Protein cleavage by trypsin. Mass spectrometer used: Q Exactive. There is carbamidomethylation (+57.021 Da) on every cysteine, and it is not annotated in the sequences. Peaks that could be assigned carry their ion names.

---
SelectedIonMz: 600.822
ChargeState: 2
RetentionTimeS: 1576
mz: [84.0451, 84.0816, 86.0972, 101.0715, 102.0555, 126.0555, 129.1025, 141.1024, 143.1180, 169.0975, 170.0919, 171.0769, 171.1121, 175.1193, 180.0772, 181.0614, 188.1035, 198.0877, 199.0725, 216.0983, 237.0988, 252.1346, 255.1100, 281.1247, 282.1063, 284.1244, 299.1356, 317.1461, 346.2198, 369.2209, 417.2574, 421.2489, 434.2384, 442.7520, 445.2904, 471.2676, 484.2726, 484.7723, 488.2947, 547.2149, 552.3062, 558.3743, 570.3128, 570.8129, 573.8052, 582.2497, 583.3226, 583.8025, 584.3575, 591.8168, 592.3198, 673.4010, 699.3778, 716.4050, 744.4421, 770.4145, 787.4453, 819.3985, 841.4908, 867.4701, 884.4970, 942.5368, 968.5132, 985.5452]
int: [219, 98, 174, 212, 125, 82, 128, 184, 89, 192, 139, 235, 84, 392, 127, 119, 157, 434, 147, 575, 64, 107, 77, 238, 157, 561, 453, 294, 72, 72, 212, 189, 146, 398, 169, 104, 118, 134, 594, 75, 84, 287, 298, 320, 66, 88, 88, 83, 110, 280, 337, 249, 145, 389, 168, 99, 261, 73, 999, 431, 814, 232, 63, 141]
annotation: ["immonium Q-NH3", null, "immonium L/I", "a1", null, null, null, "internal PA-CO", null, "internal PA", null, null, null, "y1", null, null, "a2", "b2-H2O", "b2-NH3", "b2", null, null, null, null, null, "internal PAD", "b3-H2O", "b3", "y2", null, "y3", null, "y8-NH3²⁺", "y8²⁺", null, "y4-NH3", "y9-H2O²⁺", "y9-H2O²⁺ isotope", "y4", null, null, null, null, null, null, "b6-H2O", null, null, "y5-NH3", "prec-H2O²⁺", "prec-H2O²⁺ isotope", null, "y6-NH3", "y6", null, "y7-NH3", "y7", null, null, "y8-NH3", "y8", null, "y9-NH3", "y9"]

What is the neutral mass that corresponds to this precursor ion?
Applying (m/z − 1.00728) × 2 yields 1199.629 Da.

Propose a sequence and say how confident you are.
QSTPADIAAK[Carbamyl]R
Confidence: fairly confident, 90%

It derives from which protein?
Small ribosomal subunit protein uS5 (rpsE, A0A095H349, Burkholderia cepacia), residues 153 to 163 (not unique: other genes encoding it, 1).

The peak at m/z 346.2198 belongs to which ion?
m/z 346.2198 is identified as y2, representing the last 2 residues (KR), charge 1+.

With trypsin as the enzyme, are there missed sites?
Missed sites: 0.

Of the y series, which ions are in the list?
y1, y2, y3, y4, y6, y7, y8 and y9.